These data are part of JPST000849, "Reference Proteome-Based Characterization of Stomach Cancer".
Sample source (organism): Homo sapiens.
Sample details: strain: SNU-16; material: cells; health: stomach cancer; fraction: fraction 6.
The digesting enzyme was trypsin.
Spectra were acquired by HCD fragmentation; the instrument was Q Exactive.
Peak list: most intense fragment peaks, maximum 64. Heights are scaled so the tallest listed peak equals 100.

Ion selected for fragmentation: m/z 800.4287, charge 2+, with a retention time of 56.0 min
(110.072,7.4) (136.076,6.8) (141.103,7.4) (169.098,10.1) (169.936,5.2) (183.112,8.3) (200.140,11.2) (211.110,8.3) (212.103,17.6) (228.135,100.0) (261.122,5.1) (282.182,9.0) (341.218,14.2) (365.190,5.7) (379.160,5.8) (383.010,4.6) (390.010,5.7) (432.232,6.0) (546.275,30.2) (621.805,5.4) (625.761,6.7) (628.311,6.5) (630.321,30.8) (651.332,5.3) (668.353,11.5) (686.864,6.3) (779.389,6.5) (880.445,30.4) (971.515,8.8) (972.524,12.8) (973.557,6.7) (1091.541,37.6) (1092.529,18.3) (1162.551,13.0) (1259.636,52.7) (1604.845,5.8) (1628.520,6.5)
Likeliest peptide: INLPAPNPDHVGGYK[Label:13C(6)15N(2)]
Confidence: 0.99
PTMs: a heavy SILAC label on K15
Theoretical neutral mass: 1598.8296 Da
Precursor error: +8.3 ppm
Share of listed intensity explained: 76%
Bonds covered: 6 of 14
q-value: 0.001
From protein: Electrogenic aspartate/glutamate antiporter SLC25A13, mitochondrial (SLC25A13, Q9UJS0)
Protein positions: 627-641
Species: Homo sapiens
Measured neutral mass: 1598.843 Da
Order not fixed by the main ion series: I1-N2, P4-A5, P6-N7, P8-D9, H10-V11, G12-K15
Ion assignments:
110.07 H immonium
136.08 Y immonium
141.10 internal-PA-CO
169.10 internal-PA
200.14 a2
211.11 b2-NH3
212.10 internal-PN
228.14 b2
282.18 internal-LPA
341.22 b3
432.23 y4
546.28 y10^2
621.81 y12-NH3^2
630.32 y12^2
651.33 y6-NH3
668.35 y6
686.86 y13^2
880.45 y8
1091.54 y10
1259.64 y12